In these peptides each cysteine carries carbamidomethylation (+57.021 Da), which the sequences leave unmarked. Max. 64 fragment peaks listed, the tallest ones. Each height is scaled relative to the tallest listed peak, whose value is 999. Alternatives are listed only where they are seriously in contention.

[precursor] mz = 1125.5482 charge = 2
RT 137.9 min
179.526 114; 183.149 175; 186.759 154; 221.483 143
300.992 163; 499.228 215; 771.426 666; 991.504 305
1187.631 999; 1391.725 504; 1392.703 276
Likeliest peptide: SCPLCQLGFPVGYPDDALIK, 60%
Assigned peaks: 771.426 is y7 | 991.504 is y9 | 1187.631 is y11 | 1391.725 is y13

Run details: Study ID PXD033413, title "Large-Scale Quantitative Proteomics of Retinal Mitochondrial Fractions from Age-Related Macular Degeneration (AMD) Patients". Sample origin: Homo sapiens. Proteins were digested with trypsin. The instrument used was Orbitrap Fusion Lumos.